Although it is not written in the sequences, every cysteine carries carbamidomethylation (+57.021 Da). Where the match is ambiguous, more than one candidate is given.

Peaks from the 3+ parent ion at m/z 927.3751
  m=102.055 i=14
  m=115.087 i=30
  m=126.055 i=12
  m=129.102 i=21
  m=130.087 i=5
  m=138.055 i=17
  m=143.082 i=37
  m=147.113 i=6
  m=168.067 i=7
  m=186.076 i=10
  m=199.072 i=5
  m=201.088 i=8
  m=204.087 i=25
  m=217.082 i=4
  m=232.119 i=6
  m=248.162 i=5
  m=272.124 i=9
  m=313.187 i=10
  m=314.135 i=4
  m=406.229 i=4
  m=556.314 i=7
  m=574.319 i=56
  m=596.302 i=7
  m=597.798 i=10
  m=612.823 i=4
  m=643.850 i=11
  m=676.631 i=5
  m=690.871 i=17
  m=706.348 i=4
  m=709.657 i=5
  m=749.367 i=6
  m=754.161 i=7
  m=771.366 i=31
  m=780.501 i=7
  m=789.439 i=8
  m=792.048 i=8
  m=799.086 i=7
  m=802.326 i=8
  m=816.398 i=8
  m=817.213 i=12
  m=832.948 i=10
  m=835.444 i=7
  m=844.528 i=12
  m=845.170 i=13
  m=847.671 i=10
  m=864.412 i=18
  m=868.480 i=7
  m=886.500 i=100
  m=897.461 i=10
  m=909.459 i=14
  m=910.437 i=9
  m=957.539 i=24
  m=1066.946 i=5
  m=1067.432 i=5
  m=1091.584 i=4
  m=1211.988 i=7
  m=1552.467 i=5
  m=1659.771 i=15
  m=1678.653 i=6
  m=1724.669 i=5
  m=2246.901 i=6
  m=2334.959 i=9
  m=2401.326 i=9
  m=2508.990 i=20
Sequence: AAESSSDSSDSDSSEDDEAPSKPAGTTK plus a sodium ion in place of a proton (+21.982 Da), site not determined, low
Measured neutral mass: 2779.103 Da
Explained peaks:
imm E 102.06
a2 115.09
y1-18 129.10
y1-17 130.09
b2 143.08
y1 147.11
internal ES-18 199.07
internal AE 201.09
internal ES 217.08
y2 248.16
b3 272.12
internal PSK 313.19
y4 406.23
y6-18 556.31
y6 574.32
y8 789.44
y9-18 868.48
y9 886.50
y10 957.54
y21^2 1066.95
y23 2334.96
y25 2508.99

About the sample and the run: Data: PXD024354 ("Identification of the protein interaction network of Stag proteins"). The biological source of the sample is Homo sapiens. Enzyme used for proteolysis: trypsin. Analysis was carried out on Q Exactive. Where isotope peaks gave a fragment's charge, it was converted to its singly charged m/z.